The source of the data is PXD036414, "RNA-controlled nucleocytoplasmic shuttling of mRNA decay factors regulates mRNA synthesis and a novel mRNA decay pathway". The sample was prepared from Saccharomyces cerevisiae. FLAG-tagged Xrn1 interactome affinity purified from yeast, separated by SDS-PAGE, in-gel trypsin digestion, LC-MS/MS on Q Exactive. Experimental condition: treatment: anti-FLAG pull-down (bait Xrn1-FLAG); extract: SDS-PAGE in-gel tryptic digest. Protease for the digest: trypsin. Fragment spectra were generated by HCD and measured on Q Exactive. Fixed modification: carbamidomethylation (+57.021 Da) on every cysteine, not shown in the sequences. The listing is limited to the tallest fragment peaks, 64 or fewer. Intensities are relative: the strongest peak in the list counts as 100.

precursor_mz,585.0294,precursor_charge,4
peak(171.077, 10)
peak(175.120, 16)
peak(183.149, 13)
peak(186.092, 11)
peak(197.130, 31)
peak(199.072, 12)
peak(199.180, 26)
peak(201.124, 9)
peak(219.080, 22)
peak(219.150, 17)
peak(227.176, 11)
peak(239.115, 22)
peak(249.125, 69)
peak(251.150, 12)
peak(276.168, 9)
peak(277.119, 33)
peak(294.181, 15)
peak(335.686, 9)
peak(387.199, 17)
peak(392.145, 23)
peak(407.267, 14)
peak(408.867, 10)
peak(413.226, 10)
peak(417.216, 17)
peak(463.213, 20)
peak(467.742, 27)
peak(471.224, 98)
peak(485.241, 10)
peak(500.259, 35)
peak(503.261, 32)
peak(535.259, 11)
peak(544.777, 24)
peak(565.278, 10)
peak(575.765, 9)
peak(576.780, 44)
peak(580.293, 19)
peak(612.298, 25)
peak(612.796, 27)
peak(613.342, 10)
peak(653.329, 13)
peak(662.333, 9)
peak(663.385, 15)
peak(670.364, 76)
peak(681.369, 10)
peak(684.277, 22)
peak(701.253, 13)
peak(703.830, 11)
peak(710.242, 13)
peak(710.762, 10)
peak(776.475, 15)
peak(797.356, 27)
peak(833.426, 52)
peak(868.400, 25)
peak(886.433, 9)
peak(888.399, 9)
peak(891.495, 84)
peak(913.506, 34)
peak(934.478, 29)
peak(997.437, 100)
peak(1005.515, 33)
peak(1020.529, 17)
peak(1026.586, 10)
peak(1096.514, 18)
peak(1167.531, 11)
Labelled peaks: 175.120 [y1 +R], 276.168 [y2 +T], 413.226 [y3 +H], 500.259 [y4 +S], 613.342 [y5 +L], 670.364 [y6 +G], 335.686 [y6²⁺], 833.426 [y7 +Y], 417.216 [y7²⁺], 934.478 [y8 +T], 467.742 [y8²⁺], 1005.515 [y9 +A], 503.261 [y9²⁺], 576.780 [y10²⁺ +M(+15.99)], 612.298 [y11²⁺ +A], 653.329 [y18³⁺], 544.777 [y10-CH4SO²⁺], 199.072 [b2-H2O], 684.277 [b6-H2O], 797.356 [b7-H2O], 868.400 [b8-H2O], 997.437 [b9-H2O], 1096.514 [b10-H2O], 201.124 [internal LS], 219.080 [internal AM(+15.99)], 239.115 [internal HT], 251.150 [internal HL], 612.796 [y11²⁺ isotope]
Peptide call: ESYANHLAEVAM(+15.99)ATYGLSHTR
Reliability: 99%
Modified residues: oxidation on M12 | Chemical formula: C100H153N29O34S | Monoisotopic mass: 2336.0855 Da | Bonds covered: 12 of 20 | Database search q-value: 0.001 | Protein: Pleiotropic ABC efflux transporter of multiple drugs (PDR5, P33302) | Neutral mass: 2336.088 Da